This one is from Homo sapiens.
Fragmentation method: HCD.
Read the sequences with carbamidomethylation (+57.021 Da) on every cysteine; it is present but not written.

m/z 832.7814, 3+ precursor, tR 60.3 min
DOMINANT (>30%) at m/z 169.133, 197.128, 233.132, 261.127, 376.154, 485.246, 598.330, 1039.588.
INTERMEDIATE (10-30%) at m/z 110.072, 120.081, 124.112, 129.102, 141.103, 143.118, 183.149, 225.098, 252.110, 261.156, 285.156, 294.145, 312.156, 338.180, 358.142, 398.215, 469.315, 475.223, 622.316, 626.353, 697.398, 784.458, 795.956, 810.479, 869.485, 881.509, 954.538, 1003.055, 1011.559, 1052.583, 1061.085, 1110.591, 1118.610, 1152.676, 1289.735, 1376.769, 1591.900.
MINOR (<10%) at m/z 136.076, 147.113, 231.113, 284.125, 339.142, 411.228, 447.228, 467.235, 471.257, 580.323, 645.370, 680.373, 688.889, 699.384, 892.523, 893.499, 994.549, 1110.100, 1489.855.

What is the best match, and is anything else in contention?
M(+15.99)LDVNGLFTLSHITQLVLSHNK 99%

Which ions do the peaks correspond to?
y1 147.113, y2 261.156, y3 398.215, y4 485.246, y5 598.330, y6 697.398, y7 810.479, y9 1039.588, y10 1152.676, y11 1289.735, y11++ 645.370, y12 1376.769, y12++ 688.889, y13 1489.855, y14++ 795.956, y15++ 869.485, y17++ 954.538, y18++ 1011.559, y19++ 1061.085, b2 261.127, b3 376.154, b4 475.223, y1-H2O 129.102, y4-H2O 467.235, y5-H2O 580.323, y6-NH3 680.373, y18-NH3++ 1003.055, y19-NH3++ 1052.583, b2-CH4SO 197.128, b3-CH4SO 312.156, b3-H2O 358.142, a2 233.132, a4 447.228, internal SH 225.098, internal HN 252.110, internal NGL 285.156, internal LSH 338.180, internal SHN 339.142, Imm-H 110.072, Imm-F 120.081

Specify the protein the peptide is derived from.
Ras suppressor protein 1 (RSU1, Q15404), residues 30 to 51.

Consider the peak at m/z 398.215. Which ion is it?
The peak at m/z 398.215 is the ion y3, which here means the last 3 residues (HNK), charge 1+.

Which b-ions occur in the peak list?
b2, b3 and b4.

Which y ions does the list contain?
y1, y2, y3, y4, y5, y6, y7, y9, y10, y11, y12, y13, y14, y15, y17, y18 and y19.